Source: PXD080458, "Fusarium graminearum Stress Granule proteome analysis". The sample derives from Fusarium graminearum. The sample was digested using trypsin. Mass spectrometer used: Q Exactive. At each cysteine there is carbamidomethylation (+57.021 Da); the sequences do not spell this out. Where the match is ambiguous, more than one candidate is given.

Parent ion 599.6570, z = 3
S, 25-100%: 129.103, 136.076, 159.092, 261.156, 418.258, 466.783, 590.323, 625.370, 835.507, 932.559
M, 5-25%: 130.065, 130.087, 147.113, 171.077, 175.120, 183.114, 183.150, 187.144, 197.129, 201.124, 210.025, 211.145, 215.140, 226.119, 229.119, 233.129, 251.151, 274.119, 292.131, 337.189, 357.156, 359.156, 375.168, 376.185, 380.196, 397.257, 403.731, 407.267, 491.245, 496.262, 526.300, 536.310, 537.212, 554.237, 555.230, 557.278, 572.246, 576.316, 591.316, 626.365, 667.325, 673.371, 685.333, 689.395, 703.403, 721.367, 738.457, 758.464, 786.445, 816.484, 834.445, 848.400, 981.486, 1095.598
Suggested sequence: LDLQHNLM(+15.99)LLTLDNK, 99%
Mods: oxidation on M8; Elemental formula: C78H133N21O25S; Theoretical neutral mass: 1795.9502 Da; Error: -0.6 ppm; Matched intensity: 22%; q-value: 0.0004; Protein: Methyltransferase (FUG_LOCUS202887, A0A4E9DI74)
Marked peaks:
147.11  y1
261.16  y2
376.19  y3
590.32  y5
703.40  y6
816.48  y7
229.12  b2
721.37  b6
834.45  b7
981.49  b8
491.25  b8^2+
129.10  y1-18
130.09  y1-17
359.16  y3-17
201.12  a2
Likely interfering peptide: QSWTSIYPPLVEHLK, charge 3, m/z 599.99; its peaks: y3 397.26, y4 526.30, y5 625.37, y6 738.46, y7 835.51, y8 932.56